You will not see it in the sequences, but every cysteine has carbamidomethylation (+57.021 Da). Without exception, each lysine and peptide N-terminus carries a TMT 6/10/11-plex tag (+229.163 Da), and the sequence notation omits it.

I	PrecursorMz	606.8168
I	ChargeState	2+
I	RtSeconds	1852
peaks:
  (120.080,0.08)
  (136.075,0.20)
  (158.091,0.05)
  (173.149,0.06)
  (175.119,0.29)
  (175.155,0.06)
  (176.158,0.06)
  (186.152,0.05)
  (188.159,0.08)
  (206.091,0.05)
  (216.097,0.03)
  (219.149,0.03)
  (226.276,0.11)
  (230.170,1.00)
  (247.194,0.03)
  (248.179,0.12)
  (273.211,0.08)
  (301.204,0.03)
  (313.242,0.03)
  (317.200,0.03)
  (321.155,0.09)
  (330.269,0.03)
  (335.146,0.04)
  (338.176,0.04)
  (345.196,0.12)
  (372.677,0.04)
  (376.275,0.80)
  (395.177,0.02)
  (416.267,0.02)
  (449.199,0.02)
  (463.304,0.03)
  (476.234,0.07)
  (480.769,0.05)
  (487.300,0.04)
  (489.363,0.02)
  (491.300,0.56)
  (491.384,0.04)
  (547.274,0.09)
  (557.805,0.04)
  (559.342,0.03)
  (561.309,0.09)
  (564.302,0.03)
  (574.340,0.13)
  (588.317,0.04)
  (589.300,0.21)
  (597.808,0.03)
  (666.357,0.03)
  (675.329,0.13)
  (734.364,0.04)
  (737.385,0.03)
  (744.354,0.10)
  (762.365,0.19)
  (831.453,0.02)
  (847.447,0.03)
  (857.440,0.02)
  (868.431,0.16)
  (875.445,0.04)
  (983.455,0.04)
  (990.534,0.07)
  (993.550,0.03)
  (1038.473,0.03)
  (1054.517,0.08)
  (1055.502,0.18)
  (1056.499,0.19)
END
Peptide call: DMAQSIYR
Estimated probability: 99%
Calculated monoisotopic mass: 1211.6171 Da
From protein: SNW domain-containing protein 1 (SNW1, Q13573)
Observed mass: 1211.619 Da
What each peak is: 136.08 -> imm(Y), 158.09 -> y1-NH3, 175.12 -> y1, 230.17 -> whole tag, 317.20 -> a1, 321.16 -> y2-NH3, 338.18 -> y2, 345.20 -> b1, 476.23 -> b2, 547.27 -> b3, 597.81 -> parent-H2O²⁺, 666.36 -> y5, 675.33 -> b4, 734.36 -> a5, 737.39 -> y6, 744.35 -> b5-H2O, 762.37 -> b5, 847.45 -> a6, 857.44 -> b6-H2O, 868.43 -> y7, 875.45 -> b6

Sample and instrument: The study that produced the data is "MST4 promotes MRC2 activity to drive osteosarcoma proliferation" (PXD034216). Species: Homo sapiens. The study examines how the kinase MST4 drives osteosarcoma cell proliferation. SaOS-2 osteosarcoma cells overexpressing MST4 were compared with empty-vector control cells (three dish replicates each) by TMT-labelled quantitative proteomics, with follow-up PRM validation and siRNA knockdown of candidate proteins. Conditions of this sample: strain: SaOS-2; material: osteosarcoma cells; tmt mix: MST4 overexpression and empty vector control, three replicates each. The protein sample was treated with trypsin for digestion. Which instrument and fragmentation? Orbitrap Fusion and HCD.